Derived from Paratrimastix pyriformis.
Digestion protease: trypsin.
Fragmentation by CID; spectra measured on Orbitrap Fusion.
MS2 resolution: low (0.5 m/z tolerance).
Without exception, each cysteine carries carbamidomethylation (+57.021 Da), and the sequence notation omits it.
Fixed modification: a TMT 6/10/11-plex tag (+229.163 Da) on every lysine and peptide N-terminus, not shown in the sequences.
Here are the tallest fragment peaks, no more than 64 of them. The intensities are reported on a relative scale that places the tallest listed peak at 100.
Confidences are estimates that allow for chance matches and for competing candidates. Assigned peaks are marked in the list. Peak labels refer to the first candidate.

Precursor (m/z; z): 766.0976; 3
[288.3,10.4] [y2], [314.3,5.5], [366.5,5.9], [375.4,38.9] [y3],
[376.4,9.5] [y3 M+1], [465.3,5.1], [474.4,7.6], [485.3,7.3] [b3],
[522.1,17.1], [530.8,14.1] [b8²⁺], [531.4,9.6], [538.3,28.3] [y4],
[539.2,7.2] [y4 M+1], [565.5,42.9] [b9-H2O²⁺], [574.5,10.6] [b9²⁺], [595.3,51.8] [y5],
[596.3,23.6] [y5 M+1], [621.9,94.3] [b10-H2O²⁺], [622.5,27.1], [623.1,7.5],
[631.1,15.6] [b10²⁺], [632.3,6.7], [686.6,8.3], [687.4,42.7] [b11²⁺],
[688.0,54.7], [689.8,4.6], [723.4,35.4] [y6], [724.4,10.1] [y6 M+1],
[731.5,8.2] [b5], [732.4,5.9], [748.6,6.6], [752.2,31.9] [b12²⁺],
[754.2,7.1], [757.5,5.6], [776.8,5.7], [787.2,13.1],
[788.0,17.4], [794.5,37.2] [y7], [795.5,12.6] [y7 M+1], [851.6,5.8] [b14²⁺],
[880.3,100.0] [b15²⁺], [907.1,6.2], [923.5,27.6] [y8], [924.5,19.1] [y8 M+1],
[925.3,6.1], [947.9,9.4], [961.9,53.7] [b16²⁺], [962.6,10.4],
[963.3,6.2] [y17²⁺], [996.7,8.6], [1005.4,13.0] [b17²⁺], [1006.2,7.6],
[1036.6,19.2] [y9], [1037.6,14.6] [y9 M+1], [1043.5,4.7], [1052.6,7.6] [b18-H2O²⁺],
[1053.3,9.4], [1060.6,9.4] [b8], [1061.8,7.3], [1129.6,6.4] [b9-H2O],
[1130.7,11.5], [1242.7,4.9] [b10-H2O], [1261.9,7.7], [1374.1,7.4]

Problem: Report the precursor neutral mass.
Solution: In daltons, 2295.271, from (m/z − 1.00728) × 3.

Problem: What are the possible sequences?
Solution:
1. AALFVDTLSLIEAQGYSLR [99%]

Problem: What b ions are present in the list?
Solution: b3, b5, b8, b9, b10, b11, b12, b14, b15, b16 and b17.